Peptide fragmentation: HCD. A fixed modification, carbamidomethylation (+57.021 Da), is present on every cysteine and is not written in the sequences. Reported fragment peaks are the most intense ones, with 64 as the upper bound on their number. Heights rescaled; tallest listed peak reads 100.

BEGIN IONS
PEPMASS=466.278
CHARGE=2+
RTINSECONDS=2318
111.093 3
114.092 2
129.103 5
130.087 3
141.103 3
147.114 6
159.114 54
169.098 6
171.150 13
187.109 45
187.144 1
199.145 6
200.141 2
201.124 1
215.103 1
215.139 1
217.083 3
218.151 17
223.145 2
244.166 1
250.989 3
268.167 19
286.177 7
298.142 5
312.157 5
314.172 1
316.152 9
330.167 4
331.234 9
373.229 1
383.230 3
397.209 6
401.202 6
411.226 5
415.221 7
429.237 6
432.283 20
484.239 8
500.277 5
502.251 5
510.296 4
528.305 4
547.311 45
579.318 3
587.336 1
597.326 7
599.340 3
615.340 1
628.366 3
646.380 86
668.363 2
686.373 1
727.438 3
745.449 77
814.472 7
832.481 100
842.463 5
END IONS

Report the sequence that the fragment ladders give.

Precursor m/z 466.278 at 2+ works out to 930.541 Da neutral mass.

Reading from the C-terminal end, the y series starts at water plus a proton (19.018):
y1 147.114: +128.096 = K
y2 218.151: +71.037 = A
y3 331.234: +113.083 = L/I
y4 432.283: +101.049 = T
y5 547.311: +115.028 = D
y6 646.380: +99.069 = V
y7 745.449: +99.069 = V
y8 832.481: +87.032 = S
From the last y ion to the whole peptide (MH+): 99.07 = V

b series read N-terminus first; origin at a proton (1.007):
b2 187.109: +186.102 = a mass that would fit S + V
b3 286.177: +99.068 = V
b5 500.277: +214.100 = a mass that would fit D + V

Matched peptide: VSVVDTIAK. Calculated mass: 930.539 Da. Note that the steps do not separate L from I.

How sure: 0.99
Interpreted peaks:
147.114	y1
218.151	y2
331.234	y3
432.283	y4
547.311	y5
646.380	y6
745.449	y7
373.229	y7++
832.481	y8
187.109	b2
286.177	b3
500.277	b5
129.103	y1-H2O
130.087	y1-NH3
200.141	y2-H2O
201.124	y2-NH3
628.366	y6-H2O
727.438	y7-H2O
814.472	y8-H2O
169.098	b2-H2O
268.167	b3-H2O
159.114	a2
171.150	VV-CO internal
187.144	TI-CO internal
199.145	VV internal
215.103	VD internal
215.139	TI internal
217.083	DT internal
298.142	VDT-H2O internal
312.157	DTI-H2O internal
314.172	VVD internal
316.152	VDT internal
330.167	DTI internal
401.202	SVVD internal
415.221	VVDT internal
429.237	VDTI internal